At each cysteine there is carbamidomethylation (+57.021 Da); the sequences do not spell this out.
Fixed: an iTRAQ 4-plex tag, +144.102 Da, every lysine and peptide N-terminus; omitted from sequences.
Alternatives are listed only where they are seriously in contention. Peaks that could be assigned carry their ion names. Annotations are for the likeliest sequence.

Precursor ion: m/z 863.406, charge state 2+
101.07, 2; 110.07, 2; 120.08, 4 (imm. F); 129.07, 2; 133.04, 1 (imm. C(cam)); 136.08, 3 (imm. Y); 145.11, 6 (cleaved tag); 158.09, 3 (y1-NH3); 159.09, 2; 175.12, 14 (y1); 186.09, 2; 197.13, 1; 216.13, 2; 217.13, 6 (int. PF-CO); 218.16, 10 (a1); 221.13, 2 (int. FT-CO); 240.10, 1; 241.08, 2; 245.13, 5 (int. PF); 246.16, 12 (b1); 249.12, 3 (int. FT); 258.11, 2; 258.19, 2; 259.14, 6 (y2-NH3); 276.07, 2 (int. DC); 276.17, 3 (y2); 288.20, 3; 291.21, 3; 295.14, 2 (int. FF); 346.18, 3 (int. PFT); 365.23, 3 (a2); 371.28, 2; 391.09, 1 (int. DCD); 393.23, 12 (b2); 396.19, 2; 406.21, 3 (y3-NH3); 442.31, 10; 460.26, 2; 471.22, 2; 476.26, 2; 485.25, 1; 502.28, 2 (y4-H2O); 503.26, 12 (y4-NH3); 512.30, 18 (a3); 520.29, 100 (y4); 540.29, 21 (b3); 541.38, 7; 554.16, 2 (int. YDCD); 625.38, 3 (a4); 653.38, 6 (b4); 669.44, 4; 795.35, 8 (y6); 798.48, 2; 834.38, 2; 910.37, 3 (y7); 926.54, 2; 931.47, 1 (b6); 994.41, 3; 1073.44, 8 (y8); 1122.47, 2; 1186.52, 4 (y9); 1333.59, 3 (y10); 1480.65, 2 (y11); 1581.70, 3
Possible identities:
1. TFFIYDCDPFTR	99%

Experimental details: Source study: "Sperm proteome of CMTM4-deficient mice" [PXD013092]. Sample: Mus musculus. Enzyme: trypsin. Mass spectrometer: Q Exactive.